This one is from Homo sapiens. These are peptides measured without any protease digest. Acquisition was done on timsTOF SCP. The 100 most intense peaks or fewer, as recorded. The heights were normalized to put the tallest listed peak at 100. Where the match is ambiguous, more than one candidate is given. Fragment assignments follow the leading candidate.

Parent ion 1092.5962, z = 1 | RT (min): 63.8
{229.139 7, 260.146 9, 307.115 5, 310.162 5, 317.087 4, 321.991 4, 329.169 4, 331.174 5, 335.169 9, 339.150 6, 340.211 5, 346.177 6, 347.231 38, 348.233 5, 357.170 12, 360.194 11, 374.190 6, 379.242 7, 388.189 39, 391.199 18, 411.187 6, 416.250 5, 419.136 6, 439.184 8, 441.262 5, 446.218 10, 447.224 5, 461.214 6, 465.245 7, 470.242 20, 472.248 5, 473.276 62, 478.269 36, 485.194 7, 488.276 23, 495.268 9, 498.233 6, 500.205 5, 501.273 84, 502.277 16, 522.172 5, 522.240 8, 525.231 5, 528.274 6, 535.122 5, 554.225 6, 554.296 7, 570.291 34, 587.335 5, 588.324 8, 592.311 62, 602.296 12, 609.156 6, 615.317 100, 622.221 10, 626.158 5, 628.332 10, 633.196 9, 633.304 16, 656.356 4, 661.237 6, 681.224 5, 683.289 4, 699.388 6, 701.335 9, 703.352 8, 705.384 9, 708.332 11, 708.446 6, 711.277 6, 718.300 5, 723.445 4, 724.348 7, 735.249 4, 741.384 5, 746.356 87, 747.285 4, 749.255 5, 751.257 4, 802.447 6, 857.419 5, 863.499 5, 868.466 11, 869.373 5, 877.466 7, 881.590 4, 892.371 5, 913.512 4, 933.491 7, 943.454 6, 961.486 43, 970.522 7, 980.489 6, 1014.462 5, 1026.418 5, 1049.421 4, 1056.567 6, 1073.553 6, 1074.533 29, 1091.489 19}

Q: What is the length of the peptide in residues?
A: Peptide length = 9 residues.

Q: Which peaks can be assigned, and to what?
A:
615.317	b5+
746.356	b6+
501.273	b4+
592.311	y5+
473.276	a4+
961.486	b8+
388.189	b3+
347.231	y3+
478.269	y4+
391.199	int(YIN)
502.277	b4+ isotope
360.194	a3+
868.466	y7+
260.146	int(MK)
522.240	int(YINM)
933.491	a8+
374.190	int(NMK)
461.214	int(NMKS)
857.419	b7-NH3+
348.233	y3+ isotope

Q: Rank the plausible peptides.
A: (-17.03)-QLYINMKSL - 99%

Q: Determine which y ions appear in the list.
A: y3, y4, y5 and y7.